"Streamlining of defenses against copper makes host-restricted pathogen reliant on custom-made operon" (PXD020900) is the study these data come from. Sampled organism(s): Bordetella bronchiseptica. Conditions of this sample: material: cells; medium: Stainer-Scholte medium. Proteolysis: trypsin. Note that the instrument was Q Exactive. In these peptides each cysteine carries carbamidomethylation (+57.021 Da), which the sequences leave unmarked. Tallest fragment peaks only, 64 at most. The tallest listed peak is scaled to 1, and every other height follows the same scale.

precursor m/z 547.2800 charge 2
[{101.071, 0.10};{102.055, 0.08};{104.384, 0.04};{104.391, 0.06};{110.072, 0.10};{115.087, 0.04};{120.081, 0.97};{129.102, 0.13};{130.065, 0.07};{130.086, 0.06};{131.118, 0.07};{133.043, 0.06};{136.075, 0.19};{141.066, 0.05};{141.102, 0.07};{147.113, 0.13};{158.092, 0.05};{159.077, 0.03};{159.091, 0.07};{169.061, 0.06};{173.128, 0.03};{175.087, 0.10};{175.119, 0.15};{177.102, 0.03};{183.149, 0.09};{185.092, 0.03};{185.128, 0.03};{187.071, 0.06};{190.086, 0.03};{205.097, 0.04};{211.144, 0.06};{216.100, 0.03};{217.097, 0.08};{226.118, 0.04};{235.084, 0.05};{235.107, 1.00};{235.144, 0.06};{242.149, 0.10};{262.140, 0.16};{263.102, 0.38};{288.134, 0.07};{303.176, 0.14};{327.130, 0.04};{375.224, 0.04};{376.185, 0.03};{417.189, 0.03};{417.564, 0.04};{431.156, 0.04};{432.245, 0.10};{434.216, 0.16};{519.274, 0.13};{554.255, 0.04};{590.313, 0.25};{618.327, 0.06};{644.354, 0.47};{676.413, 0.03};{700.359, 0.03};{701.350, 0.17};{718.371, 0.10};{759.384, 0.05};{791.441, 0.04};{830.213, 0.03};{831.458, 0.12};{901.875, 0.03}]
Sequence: DFLQASGLDK
ID confidence: near certain
Also possible: nothing close
Modified residues: none | Formula: C48H76N12O17 | Matched intensity: 57% | Protein match: Phosphoenolpyruvate synthase (ppsA, A0ABR4RGW5) | Position in protein: 52-61 | Order not shown by the fragments: D1-F2
Ion assignments:
[{101.071, 0.10} = imm. Q;{102.055, 0.08} = n/a;{104.384, 0.04} = n/a;{104.391, 0.06} = n/a;{110.072, 0.10} = n/a;{115.087, 0.04} = n/a;{120.081, 0.97} = imm. F;{129.102, 0.13} = y1-H2O;{130.065, 0.07} = n/a;{130.086, 0.06} = y1-NH3;{131.118, 0.07} = n/a;{133.043, 0.06} = n/a;{136.075, 0.19} = n/a;{141.066, 0.05} = internal AS-H2O;{141.102, 0.07} = n/a;{147.113, 0.13} = y1;{158.092, 0.05} = n/a;{159.077, 0.03} = internal AS;{159.091, 0.07} = n/a;{169.061, 0.06} = n/a;{173.128, 0.03} = n/a;{175.087, 0.10} = n/a;{175.119, 0.15} = n/a;{177.102, 0.03} = n/a;{183.149, 0.09} = n/a;{185.092, 0.03} = n/a;{185.128, 0.03} = n/a;{187.071, 0.06} = n/a;{190.086, 0.03} = n/a;{205.097, 0.04} = n/a;{211.144, 0.06} = n/a;{216.100, 0.03} = internal ASG;{217.097, 0.08} = n/a;{226.118, 0.04} = n/a;{235.084, 0.05} = n/a;{235.107, 1.00} = a2;{235.144, 0.06} = n/a;{242.149, 0.10} = internal LQ;{262.140, 0.16} = y2;{263.102, 0.38} = b2;{288.134, 0.07} = n/a;{303.176, 0.14} = n/a;{327.130, 0.04} = n/a;{375.224, 0.04} = y3;{376.185, 0.03} = b3;{417.189, 0.03} = n/a;{417.564, 0.04} = n/a;{431.156, 0.04} = n/a;{432.245, 0.10} = y4;{434.216, 0.16} = n/a;{519.274, 0.13} = y5;{554.255, 0.04} = n/a;{590.313, 0.25} = y6;{618.327, 0.06} = n/a;{644.354, 0.47} = n/a;{676.413, 0.03} = n/a;{700.359, 0.03} = y7-H2O;{701.350, 0.17} = y7-NH3;{718.371, 0.10} = y7;{759.384, 0.05} = n/a;{791.441, 0.04} = n/a;{830.213, 0.03} = n/a;{831.458, 0.12} = y8;{901.875, 0.03} = n/a]